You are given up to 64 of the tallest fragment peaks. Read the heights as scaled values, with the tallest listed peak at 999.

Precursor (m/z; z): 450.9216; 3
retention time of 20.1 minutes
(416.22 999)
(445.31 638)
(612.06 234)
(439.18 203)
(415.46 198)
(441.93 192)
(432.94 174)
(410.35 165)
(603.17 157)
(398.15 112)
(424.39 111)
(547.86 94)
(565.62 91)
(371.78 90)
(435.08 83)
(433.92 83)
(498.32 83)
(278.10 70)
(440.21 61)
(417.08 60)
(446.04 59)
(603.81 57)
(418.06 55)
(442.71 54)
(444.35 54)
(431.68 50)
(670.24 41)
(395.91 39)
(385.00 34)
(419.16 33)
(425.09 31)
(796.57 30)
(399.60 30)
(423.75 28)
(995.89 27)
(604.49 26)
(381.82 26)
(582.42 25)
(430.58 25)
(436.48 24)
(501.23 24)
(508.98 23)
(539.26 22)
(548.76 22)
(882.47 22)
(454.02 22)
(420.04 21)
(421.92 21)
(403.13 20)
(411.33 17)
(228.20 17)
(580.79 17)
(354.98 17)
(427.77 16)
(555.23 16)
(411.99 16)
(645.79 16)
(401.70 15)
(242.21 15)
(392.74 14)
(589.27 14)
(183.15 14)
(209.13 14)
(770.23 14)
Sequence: KQVILVDHNER (99%)
PTMs: none; Calculated mass: 1349.7415 Da; Cleavages seen: 7 of 10
Peaks accounted for:
278.10	y4²⁺
432.94	y7-H2O²⁺
441.93	y7²⁺
445.31	precursor-H2O³⁺
498.32	y8²⁺
547.86	y9²⁺
582.42	b5
603.17	y10-H2O²⁺ or y10-NH3²⁺
612.06	y10²⁺
670.24	y5
796.57	b7
882.47	y7

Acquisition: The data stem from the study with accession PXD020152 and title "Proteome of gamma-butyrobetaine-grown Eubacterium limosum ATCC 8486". The sample derives from Eubacterium limosum. Sample details: strain: ATCC 8486; genome: CP019962.1; material: cells; treatment: gamma-butyrobetaine as growth substrate; dose: 50 mM; medium: defined anaerobic low salt medium. Protease: trypsin. Measured on Orbitrap Fusion. Fragment m/z values are accurate only to about 0.5.